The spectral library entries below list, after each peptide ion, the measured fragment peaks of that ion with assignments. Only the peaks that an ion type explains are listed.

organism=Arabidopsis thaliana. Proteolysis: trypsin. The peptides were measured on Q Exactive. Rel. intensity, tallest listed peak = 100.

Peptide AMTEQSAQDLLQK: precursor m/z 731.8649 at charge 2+
902.497 ... 100% y8
815.464 ... 54% y7
1030.549 ... 52% y9
1159.574 ... 50% y10
1012.529 ... 39% y9-H2O
1260.630 ... 39% y11
616.364 ... 22% y5
388.262 ... 20% y3
501.345 ... 16% y4
744.425 ... 15% y6
506.776 ... 14% y9-H2O++
ID confidence: secure, 99%

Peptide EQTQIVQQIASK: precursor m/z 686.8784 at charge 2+
773.458 ... 100% y7
886.539 ... 68% y8
1115.650 ... 67% y10
674.382 ... 38% y6
469.200 ... 22% b4-H2O
1014.593 ... 21% y9
546.330 ... 20% y5
582.279 ... 15% b5-H2O
657.362 ... 14% y6-NH3
997.563 ... 13% y9-NH3
529.303 ... 8% y5-NH3
498.794 ... 7% y9-H2O++
ID confidence: secure, 99%